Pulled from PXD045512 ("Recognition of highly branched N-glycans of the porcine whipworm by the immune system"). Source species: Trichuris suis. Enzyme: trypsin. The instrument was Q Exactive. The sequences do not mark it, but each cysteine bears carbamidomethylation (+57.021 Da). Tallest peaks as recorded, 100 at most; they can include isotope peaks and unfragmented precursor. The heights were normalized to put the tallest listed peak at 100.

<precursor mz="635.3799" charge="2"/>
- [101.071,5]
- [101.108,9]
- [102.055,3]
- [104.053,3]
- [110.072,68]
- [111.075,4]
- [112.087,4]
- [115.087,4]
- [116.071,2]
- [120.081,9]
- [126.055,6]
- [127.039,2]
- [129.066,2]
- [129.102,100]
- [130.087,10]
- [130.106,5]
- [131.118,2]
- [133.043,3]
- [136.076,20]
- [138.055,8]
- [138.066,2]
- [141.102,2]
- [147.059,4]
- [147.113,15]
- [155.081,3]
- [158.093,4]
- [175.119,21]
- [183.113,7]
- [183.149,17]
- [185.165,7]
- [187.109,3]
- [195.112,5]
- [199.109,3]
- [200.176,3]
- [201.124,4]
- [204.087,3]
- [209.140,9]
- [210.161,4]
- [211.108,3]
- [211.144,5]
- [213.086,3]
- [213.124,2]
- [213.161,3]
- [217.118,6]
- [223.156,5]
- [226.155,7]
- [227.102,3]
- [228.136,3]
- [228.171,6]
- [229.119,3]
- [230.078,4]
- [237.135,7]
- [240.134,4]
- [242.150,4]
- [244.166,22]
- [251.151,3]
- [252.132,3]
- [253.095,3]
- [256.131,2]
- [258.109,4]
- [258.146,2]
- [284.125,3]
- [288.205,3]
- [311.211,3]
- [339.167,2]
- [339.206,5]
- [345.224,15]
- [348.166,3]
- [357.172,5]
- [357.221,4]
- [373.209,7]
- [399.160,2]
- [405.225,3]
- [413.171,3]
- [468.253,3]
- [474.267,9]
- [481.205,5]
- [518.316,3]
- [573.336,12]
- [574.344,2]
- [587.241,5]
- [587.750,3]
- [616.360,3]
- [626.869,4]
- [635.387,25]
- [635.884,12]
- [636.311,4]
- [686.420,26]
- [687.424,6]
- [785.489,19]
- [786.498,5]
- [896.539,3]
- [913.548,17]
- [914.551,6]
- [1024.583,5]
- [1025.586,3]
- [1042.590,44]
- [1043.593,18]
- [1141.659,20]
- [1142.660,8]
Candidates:
1) KVEQVLVEGLR [0.99]
PTMs: none
Monoisotopic mass: 1268.7452 Da
Precursor error: +0.0 ppm
Cleavages seen: 10 of 10
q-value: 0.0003
Protein: Inositol-1-monophosphatase (M513_01747, A0A085NT30)
Annotated peaks:
- 101.071: Imm-Q
- 101.108: a(1)+
- 102.055: Imm-E
- 112.087: Imm-R-NH3
- 158.093: y(1)-NH3+
- 175.119: y(1)+
- 200.176: a(2)+
- 210.161: b(2)-H2O+
- 211.144: b(2)-NH3+
- 228.171: b(2)+
- 288.205: y(2)+
- 339.206: b(3)-H2O+
- 345.224: y(3)+
- 474.267: y(4)+
- 573.336: y(5)+
- 574.344: y(5)+ 13C
- 626.869: p-NH3++
- 686.420: y(6)+
- 687.424: y(6)+ 13C
- 785.489: y(7)+
- 786.498: y(7)+ 13C
- 913.548: y(8)+
- 914.551: y(8)+ 13C
- 1024.583: y(9)-H2O+
- 1025.586: y(9)-H2O+ 13C
- 1042.590: y(9)+
- 1043.593: y(9)+ 13C
- 1141.659: y(10)+
- 1142.660: y(10)+ 13C